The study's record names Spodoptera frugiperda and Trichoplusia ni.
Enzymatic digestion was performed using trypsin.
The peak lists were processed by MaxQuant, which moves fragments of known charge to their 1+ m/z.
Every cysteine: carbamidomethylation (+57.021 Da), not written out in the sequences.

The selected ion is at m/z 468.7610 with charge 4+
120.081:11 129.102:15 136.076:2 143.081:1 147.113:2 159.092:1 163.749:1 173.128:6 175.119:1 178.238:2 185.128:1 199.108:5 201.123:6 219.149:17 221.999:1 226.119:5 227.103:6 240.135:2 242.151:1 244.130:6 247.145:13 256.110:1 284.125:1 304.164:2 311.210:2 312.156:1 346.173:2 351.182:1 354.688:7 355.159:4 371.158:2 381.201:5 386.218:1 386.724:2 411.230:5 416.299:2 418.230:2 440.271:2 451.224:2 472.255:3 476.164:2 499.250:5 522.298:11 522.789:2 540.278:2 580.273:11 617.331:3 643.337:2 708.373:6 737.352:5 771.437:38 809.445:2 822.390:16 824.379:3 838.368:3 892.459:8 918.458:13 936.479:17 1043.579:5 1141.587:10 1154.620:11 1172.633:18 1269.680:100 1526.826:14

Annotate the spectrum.
| m/z | ion |
|---|---|
| 147.11 | y1 +K |
| 416.30 | y3 +LR |
| 771.44 | y6 +PEE |
| 386.22 | y6²⁺ |
| 1043.58 | y9 +GSK |
| 522.30 | y9²⁺ |
| 1172.63 | y10 +Q(+0.98) |
| 1269.68 | y11 +P |
| 1526.83 | y14 +GSL |
| 247.15 | b2 +VF |
| 129.10 | y1-H2O |
| 1154.62 | y10-H2O |
| 472.26 | b5-H2O |
| 219.15 | a2 |
| 173.13 | int SL-CO |
| 199.11 | int PQ(+0.98)-CO |
| 201.12 | int SL |
| 226.12 | int VGS-H2O |
| 227.10 | int PQ(+0.98) |
| 244.13 | int VGS |
| 284.13 | int PQ(+0.98)G |
| 304.16 | int FVG |
| 371.16 | int PQ(+0.98)GS |
| 499.25 | int PQ(+0.98)GSK |
| 120.08 | Imm-F |

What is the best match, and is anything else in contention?
VFVGSLPQ(+0.98)GSKPEELRK
Confidence: 0.98

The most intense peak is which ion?
At m/z 1269.680: y11, corresponding to the last 11 residues (PQGSKPEELRK), charge 1+.